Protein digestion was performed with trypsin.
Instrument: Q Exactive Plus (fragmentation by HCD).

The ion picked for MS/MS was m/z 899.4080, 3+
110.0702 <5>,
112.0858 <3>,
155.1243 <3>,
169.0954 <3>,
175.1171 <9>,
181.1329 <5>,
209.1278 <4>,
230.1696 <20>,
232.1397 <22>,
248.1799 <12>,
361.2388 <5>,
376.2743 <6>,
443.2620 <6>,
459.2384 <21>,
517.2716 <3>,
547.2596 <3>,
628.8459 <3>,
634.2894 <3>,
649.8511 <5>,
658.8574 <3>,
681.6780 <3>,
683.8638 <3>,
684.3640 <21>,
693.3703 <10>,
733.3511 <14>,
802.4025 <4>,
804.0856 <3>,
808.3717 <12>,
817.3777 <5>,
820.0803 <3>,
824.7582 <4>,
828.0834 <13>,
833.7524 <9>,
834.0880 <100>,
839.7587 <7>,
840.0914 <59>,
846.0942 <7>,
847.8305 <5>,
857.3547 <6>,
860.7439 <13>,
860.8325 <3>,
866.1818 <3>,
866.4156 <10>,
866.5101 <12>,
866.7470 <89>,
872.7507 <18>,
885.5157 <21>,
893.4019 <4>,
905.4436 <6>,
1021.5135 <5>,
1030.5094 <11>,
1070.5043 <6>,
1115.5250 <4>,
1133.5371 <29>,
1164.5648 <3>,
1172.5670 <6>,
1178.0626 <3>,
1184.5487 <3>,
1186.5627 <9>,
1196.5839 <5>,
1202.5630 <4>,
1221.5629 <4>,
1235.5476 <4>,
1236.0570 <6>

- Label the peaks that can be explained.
  y1 +R: 175.1171
y2 +G: 232.1397
y4 +WE: 547.2596
y5 +S: 634.2894
y8 +GTL: 905.4436
y10 +PM: 1133.5371
y14 2+: 857.3547
b3 +[+229.1629]-GGD: 459.2384
y10-H2O: 1115.5250
y11-H3PO4: 1202.5630
y14-H3PO4 2+: 808.3717
y16-H3PO4 2+: 1070.5043
b5-H3PO4: 885.5157
b5-H3PO4 2+: 443.2620
b8-H3PO4 2+: 649.8511
b9-H3PO4 2+: 733.3511
parent-H3PO4 3+: 866.7470
parent-H2O 3+: 893.4019
imm R-NH3: 112.0858
tag ion: 230.1696

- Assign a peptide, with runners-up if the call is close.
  {"[+229.1629]-GGDK[+229.1629]S[+79.9663]PC[+57.0215]RS[+79.9663]PMGTLSWEGR": 0.99}

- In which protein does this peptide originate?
  AHNAK nucleoprotein (ahnak, F1QZ50), residues 91 to 109.

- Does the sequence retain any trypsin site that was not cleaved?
  It contains 2, located after K4 and R8.

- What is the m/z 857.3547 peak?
  The peak at m/z 857.3547 belongs to y14 2+, i.e. the last 14 residues (PCRSPMGTLSWEGR), charge 2+.